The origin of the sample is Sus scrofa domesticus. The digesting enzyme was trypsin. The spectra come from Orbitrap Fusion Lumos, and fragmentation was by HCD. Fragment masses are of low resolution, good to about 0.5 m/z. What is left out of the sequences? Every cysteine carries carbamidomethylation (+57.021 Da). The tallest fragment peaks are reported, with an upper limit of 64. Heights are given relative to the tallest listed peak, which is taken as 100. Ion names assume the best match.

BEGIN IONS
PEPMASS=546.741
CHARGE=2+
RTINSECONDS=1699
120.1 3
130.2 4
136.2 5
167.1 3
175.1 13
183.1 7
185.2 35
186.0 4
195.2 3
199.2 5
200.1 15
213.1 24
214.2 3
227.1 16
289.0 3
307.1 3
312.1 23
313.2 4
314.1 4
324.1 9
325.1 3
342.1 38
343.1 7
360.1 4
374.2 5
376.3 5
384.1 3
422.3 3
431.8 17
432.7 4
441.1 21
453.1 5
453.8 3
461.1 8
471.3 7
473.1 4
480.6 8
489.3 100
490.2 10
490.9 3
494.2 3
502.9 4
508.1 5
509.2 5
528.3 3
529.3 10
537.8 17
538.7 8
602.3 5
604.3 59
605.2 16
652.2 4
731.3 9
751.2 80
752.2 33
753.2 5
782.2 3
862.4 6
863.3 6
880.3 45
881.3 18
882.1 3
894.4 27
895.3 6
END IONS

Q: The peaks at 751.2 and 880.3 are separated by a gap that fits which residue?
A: With a residue mass of 129.0, glutamate (E) matches the gap of 129.1.

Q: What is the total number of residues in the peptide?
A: The peptide has 8 residues.

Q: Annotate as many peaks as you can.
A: 175.1 y1, 312.1 y2, 604.3 y4, 751.2 y5, 376.3 y5^2, 880.3 y6, 213.1 b2, 342.1 b3, 652.2 b5, 862.4 y6-H2O, 431.8 y6-H2O^2, 195.2 b2-H2O, 324.1 b3-H2O, 185.2 a2, 314.1 a3, 461.1 a4, 441.1 y3 or y6^2, 489.3 y7^2 or b4, 537.8 prec-H2O^2, 120.1 immonium F, 605.2 y4+i, 752.2 y5+i, 881.3 y6+i

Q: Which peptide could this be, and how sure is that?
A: DPEFYEHR
How sure: 0.99
Also possible: none found